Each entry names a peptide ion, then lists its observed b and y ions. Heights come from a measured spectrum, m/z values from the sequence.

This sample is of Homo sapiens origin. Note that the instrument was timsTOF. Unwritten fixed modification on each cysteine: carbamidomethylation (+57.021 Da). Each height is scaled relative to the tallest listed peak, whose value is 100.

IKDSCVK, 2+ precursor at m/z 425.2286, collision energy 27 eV
[246.181,43] "y2" / [406.212,32] "y3" / [493.244,68] "y4" / [604.276,21] "b5" /
[608.271,95] "y5" / [736.366,100] "y6"

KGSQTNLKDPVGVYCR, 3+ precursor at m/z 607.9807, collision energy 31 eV
[335.150,89] "y2" / [486.759,92] "b9^2" / [498.213,65] "y3" / [535.285,43] "b10^2" /
[547.277,42] "y9^2" / [616.305,38] "b6" / [654.303,100] "y5" / [729.389,19] "b7" /
[753.371,90] "y6" / [850.424,33] "y7" / [857.484,36] "b8" / [965.451,70] "y8" /
[972.511,72] "b9"

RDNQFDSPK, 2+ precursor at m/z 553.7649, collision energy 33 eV
[244.166,9] "y2" / [272.135,7] "b2" / [331.198,17] "y3" / [386.178,6] "b3" /
[446.225,7] "y4" / [514.237,18] "b4" / [593.293,3] "y5" / [661.305,12] "b5" /
[776.332,100] "b6" / [835.394,10] "y7" / [863.364,31] "b7" / [950.421,4] "y8" /
[960.417,5] "b8"